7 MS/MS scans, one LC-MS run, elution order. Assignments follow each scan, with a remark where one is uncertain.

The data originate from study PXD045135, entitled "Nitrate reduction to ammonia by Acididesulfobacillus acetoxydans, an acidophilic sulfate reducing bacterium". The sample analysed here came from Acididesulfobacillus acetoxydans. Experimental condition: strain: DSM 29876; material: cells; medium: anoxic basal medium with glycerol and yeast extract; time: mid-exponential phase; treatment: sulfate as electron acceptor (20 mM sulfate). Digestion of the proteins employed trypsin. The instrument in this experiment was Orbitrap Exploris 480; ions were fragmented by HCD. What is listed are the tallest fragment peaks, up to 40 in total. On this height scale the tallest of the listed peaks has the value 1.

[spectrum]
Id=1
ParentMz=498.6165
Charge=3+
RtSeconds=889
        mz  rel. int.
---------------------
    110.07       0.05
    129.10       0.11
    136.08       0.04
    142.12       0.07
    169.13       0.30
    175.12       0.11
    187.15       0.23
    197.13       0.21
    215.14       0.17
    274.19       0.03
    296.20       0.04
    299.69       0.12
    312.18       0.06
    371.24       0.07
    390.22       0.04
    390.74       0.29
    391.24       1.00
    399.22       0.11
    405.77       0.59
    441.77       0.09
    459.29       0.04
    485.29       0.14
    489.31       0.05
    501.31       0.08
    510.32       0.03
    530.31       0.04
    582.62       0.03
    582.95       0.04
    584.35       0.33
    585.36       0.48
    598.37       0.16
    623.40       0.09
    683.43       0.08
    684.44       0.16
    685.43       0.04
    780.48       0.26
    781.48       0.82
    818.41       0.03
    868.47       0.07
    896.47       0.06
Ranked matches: {"YRPIES(-18.01)PAPGVVAR": 0.20, "YRPIE(-18.01)SPAPGVVAR": 0.15}
Observed mass: 1492.828 Da
Fragment matches, taking the likeliest candidate:
y6	598.37
y6++	299.69
y1	175.12
y5	501.31
a8	868.47
b8	896.47
b4	530.31
immonium Y	136.08

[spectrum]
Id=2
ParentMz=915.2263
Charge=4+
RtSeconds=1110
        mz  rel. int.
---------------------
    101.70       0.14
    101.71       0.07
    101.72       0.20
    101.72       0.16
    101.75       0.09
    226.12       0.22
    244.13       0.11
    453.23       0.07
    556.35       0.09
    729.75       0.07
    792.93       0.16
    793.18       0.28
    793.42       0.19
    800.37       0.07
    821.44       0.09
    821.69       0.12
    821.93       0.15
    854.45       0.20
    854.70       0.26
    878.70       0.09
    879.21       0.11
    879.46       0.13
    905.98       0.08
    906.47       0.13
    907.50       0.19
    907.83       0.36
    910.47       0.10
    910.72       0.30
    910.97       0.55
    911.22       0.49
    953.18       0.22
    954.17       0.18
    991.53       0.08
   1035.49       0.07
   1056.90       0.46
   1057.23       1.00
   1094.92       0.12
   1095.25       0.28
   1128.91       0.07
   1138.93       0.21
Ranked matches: {"GSVMNPVDHPHGGGEGRNPIGRNPVTPWGKPALGAK via the M+1 peak": 0.45}
Observed mass: 3656.876 Da (M+1 peak)
Fragment matches:
y31+++ 13C	1057.23
p-NH3++++ 13C	910.97
p-NH3++++ 13C2	911.22
y31+++	1056.90
y27+++ 13C	907.83
p-NH3++++	910.72
y32+++ 13C	1095.25
y28+++	953.18
b3-H2O	226.12
y27+++	907.50
y32+++	1094.92
b3	244.13
p-H2O++++	910.47
y6	556.35
y29+++	991.53
b8	800.37

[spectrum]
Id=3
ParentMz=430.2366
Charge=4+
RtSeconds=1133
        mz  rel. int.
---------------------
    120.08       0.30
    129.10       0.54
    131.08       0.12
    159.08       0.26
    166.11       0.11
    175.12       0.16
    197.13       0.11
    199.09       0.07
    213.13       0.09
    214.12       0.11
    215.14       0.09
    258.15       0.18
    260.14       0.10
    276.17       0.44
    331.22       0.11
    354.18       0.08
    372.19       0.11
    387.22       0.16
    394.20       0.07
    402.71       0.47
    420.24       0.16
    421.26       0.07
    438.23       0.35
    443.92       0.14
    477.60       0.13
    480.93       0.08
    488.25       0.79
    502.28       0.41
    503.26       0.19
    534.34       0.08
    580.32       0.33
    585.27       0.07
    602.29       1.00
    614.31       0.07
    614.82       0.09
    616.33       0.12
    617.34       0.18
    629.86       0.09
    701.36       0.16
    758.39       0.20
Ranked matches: {"GTFT(-18.01)AVGVKAPGFGDRR": 0.75, "GT(-18.01)FTAVGVKAPGFGDRR": 0.10}
Observed mass: 1716.917 Da
Fragment matches, taking the likeliest candidate:
y7++	402.71
y9++	502.28
y8++	438.23
y11++	580.32
immonium F	120.08
b2	159.08
y11+++	387.22
y12+++	420.24
y1	175.12
y13+++	443.92
a2	131.08
y2	331.22
y2++	166.11
y12++	629.86
y6++	354.18
y7-NH3++	394.20

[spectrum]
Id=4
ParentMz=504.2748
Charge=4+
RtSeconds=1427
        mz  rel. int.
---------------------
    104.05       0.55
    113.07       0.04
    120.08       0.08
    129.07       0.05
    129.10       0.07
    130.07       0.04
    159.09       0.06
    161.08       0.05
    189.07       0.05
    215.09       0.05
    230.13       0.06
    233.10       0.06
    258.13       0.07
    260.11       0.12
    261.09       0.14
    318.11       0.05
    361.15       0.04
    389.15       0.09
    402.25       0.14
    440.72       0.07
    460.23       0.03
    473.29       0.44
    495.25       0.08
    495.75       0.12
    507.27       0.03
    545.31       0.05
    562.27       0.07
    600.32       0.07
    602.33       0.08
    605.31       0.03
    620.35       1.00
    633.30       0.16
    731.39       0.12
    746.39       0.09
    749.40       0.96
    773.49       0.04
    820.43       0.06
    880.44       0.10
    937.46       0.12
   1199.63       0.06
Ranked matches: {"RFEEALPT(-18.01)DAETAAAALKK": 0.15, "RFEEALPTD(-18.01)AETAAAALKK": 0.10, "RFEEALPTDAE(-18.01)TAAAALKK": 0.10}
Observed mass: 2013.070 Da
Fragment matches, taking the likeliest candidate:
b5	633.30
b6	746.39
immonium F	120.08
y1-H2O	129.10
b4	562.27
y8	773.49

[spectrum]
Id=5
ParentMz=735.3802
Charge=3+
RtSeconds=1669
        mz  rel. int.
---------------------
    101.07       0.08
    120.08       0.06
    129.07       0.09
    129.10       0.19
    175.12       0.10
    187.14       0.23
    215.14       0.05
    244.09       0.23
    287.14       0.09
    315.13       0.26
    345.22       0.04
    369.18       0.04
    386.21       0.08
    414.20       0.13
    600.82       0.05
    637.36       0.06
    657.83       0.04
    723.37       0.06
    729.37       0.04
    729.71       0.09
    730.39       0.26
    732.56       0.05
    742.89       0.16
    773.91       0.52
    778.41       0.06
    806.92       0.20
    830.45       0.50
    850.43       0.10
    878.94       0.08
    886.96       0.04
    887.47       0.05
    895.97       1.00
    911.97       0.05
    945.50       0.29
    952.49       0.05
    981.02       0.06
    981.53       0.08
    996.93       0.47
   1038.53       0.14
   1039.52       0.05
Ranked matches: {"GADAVMLSGETAAGRFPVEAVR": 0.90}
Molecular formula: C94H154N28O31S
Calculated mass: 2203.1056 Da
Observed mass: 2203.119 Da
Fragment matches:
y17++	895.97
y15++	773.91
y16++	830.45
y18++	945.50
b4	315.13
y14++	730.39
b3	244.09
y20++	1038.53
b5	414.20
y1	175.12
b2	129.07
a4	287.14
p-NH3+++	729.71
a5	386.21
a2	101.07
y19++ 13C	981.53
y12++	637.36
y19++	981.02
immonium F	120.08
p-H2O+++	729.37
y3	345.22
y17-H2O++	886.96

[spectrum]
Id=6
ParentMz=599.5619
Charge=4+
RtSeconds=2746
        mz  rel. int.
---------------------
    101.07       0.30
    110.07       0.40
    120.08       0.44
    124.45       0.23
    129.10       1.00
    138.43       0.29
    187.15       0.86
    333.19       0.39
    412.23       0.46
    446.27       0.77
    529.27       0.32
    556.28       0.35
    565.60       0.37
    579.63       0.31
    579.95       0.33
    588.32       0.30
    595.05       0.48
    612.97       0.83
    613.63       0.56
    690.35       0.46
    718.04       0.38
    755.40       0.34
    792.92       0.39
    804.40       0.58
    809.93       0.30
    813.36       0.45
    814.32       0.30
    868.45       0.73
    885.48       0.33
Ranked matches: {"RTPGFTGADLANLVNEAALLSAR + a potassium ion in place of a proton (+37.956 Da) (site open)": 0.40}
Observed mass: 2394.218 Da
Fragment matches:
y4	446.27
y17++	868.45
y15++	804.40
p-H2O++++	595.05
b4	412.23
y13++	690.35
immonium F	120.08
y3	333.19
b15-H2O++	755.40

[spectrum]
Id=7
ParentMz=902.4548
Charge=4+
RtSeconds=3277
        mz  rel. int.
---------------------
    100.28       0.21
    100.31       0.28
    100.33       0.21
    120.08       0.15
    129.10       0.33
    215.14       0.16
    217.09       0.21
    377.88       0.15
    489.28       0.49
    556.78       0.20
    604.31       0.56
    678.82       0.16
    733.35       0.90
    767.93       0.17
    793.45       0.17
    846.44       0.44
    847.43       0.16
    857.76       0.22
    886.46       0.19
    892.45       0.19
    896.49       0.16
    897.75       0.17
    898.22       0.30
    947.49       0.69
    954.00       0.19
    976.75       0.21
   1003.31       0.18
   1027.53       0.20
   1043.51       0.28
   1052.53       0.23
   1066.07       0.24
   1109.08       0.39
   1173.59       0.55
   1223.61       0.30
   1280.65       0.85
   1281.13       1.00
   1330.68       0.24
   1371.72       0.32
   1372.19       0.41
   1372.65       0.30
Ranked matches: unassigned
Observed mass: 3605.790 Da